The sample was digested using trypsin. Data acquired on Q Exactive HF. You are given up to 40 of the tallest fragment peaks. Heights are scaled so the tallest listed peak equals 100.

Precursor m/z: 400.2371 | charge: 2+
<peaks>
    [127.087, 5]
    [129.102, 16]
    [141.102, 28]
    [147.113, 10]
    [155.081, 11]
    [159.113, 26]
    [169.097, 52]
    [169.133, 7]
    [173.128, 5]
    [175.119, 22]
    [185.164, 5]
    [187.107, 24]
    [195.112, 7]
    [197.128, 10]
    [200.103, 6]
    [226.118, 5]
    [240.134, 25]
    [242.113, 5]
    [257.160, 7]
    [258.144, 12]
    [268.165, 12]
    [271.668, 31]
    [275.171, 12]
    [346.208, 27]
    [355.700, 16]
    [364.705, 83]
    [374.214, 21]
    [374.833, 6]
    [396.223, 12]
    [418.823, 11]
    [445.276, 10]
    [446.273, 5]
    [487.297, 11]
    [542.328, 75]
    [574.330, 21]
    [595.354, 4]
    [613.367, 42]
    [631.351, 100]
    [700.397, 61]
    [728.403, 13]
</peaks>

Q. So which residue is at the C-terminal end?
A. Lysine [K].

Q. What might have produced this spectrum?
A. VSAPVAQK - 99%

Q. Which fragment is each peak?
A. 129.10: y1-H2O | 147.11: y1 | 159.11: a2 | 169.10: b2-H2O | 169.13: PV-CO internal | 187.11: b2 | 197.13: PV internal | 200.10: AQ internal | 240.13: b3-H2O | 257.16: y2-H2O | 258.14: b3 | 268.17: APV internal | 271.67: y5²⁺ | 275.17: y2 | 346.21: y3 | 396.22: PVAQ internal | 445.28: y4 | 542.33: y5 | 613.37: y6 | 700.40: y7

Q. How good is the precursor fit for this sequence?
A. From the calculated m/z, 400.2373, an error of -0.4 ppm follows.

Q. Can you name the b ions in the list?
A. b2 and b3.